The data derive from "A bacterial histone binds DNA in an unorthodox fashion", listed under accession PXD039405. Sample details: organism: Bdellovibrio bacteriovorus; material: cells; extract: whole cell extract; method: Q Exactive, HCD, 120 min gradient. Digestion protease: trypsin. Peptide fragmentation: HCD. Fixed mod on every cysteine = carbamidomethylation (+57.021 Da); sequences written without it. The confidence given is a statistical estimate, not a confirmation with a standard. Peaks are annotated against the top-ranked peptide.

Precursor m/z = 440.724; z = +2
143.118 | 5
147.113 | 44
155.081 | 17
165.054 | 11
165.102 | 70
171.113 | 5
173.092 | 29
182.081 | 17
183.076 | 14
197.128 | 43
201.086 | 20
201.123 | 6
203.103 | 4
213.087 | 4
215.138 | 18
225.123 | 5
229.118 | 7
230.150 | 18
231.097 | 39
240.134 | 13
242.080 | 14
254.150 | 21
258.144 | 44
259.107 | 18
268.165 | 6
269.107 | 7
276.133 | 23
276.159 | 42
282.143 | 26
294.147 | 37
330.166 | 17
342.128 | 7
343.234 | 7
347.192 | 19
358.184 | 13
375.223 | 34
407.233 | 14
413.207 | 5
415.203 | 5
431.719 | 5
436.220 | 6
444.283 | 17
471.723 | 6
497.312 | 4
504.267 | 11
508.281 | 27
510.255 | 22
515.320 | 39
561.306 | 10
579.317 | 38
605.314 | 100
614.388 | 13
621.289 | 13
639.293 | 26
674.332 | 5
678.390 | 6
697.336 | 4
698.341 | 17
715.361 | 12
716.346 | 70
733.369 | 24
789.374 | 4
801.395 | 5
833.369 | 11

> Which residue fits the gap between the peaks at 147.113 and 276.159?
The peaks are 129.046 apart, matching glutamate (E) with residue mass 129.043.

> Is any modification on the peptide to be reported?
No, none.

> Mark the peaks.
147.11 y1+ +K; 276.16 y2+ +E; 375.22 y3+ +V; 504.27 y4+ +E; 605.31 y5+ +T; 733.37 y6+ +Q; 276.13 b2+ +FQ; 258.14 y2-H2O+; 715.36 y6-H2O+; 716.35 y6-NH3+; 358.18 y6-H2O++; 259.11 b2-NH3+; 431.72 parent-H2O++; 330.17 int. TEV

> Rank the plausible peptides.
FQTEVEK [0.99]
Likely interfering peptide: EAVATIM[Oxidation]K (2+), giving 201.09 b2+; 294.15 y2+; 407.23 y3+; 508.28 y4+; 579.32 y5+; 678.39 y6+